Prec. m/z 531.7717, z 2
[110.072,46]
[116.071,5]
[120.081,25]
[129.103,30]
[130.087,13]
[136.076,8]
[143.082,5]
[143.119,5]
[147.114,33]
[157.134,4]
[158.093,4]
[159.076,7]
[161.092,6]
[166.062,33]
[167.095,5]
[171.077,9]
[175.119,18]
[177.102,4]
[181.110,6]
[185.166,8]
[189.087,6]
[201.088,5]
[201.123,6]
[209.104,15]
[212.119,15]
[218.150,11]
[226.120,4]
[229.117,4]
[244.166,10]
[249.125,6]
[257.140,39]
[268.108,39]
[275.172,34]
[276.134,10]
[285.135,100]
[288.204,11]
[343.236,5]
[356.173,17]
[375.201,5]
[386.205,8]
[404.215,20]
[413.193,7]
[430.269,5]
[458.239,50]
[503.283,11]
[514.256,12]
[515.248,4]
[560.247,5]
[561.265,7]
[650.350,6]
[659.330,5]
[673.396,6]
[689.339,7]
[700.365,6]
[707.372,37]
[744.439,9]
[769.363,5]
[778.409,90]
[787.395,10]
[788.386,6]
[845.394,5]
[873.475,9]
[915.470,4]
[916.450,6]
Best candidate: FHAGFVEGAK
Confidence: 99%
Precursor mass error: -0.5 ppm; Intensity explained: 67%; Bonds covered: 9 of 9; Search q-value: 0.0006; Residues the ladder does not order: none
Annotation: 285.135 (b2), 778.409 (y8), 458.239 (y9^2), 110.072 (immonium H), 257.140 (a2), 707.372 (y7), 275.172 (y3), 147.114 (y1), 129.103 (y1-H2O), 120.081 (immonium F), 404.215 (y4), 356.173 (b3), 209.104 (int HA), 130.087 (y1-NH3), 503.283 (y5), 218.150 (y2), 276.134 (int AGF), 386.205 (y4-H2O), 413.193 (b4), 181.110 (int HA-CO), 201.123 (y2-NH3), 650.350 (y6), 659.330 (b6), 375.201 (int AGFV), 845.394 (b8), 915.470 (y9), 229.117 (int VE)

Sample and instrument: The digest was prepared with trypsin. The fragmentation method was HCD, and the measurements were made on Q Exactive HF.